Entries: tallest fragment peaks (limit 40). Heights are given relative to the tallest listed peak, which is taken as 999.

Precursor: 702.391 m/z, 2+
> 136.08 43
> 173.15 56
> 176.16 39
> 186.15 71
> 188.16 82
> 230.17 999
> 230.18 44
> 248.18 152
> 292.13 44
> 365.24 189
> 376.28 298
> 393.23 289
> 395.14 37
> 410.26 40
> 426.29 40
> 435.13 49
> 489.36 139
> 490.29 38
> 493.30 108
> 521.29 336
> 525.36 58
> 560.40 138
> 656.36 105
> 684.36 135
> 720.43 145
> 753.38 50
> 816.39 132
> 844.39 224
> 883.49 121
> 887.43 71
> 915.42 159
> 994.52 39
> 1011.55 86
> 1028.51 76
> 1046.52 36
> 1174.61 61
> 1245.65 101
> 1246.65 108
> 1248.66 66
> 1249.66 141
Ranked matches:
#1 [TMT6plex]-YQYC[Carbamidomethyl]ALK[TMT6plex] (prob. 99%)
Mods: a TMT 6/10/11-plex tag on the N-terminus, carbamidomethylation on C4 and a TMT 6/10/11-plex tag on K7
Formula: C59[13C]8H104N12[15N]2O16S
Theoretical neutral mass: 1402.7685 Da
Backbone bonds with an ion: 6 of 6
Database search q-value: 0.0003
Identified fragments:
230.17: whole tag
521.29: b2
376.28: y1
393.23: b1
844.39: b4
365.24: a1
915.42: b5
720.43: y4
489.36: y2
560.40: y3
684.36: b3
816.39: a4
883.49: y5
493.30: a2
656.36: a3
1011.55: y6
1028.51: b6
887.43: a5
292.13: int(QY)
136.08: Imm-Y
994.52: y6-NH3
395.14: int(YC[Carbamidomethyl]A)

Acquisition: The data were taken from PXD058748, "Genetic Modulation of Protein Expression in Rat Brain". Species: Rattus norvegicus. Sample details: material: whole brain. The proteins underwent trypsin digestion. Setup: Orbitrap Fusion, HCD.